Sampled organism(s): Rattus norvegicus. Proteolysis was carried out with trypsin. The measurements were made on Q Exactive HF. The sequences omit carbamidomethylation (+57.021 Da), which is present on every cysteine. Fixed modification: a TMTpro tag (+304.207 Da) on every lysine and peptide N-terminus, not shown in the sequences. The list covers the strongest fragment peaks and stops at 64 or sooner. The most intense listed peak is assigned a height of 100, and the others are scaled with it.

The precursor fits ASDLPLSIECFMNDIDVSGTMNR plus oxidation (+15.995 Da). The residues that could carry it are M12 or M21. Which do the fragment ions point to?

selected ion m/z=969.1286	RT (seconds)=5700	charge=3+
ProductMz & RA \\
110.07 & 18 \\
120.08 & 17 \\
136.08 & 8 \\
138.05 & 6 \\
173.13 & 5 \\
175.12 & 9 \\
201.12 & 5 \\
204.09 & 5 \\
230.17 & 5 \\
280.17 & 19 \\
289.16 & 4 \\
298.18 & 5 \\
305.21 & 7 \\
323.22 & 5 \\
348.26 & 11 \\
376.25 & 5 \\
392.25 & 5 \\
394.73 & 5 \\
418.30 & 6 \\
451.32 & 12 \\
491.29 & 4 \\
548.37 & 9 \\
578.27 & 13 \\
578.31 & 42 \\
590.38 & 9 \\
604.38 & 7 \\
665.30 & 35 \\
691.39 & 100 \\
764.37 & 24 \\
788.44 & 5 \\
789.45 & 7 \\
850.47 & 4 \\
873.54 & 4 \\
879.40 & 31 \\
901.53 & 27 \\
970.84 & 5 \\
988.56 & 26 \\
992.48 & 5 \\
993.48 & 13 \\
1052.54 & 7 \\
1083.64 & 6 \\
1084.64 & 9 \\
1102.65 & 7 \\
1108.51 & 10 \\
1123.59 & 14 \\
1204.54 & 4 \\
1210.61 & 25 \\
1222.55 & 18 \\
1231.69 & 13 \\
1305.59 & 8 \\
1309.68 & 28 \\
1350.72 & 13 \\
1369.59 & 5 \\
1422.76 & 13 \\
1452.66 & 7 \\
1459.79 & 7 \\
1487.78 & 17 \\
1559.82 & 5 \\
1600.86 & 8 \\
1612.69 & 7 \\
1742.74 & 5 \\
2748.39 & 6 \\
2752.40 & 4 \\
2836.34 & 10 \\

Fits M12, not M21: y6 at 665.30, y7 at 764.37 and y8 at 879.40. Position of the modification: M12. Written out: ASDLPLSIECFM(+15.99)NDIDVSGTMNR.

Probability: 0.99
Peak annotations:
mz,ion
120.08,imm F
173.13,LS-CO internal
175.12,y1
201.12,LS internal
280.17,PLS-H2O internal
289.16,y2
298.18,PLS internal
305.21,cleaved tag
348.26,a1
376.25,b1
578.27,y5
578.31,b3
665.30,y6
691.39,b4
764.37,y7
788.44,b5
873.54,a6
879.40,y8
901.53,b6
988.56,b7
992.48,y9
1083.64,b8-H2O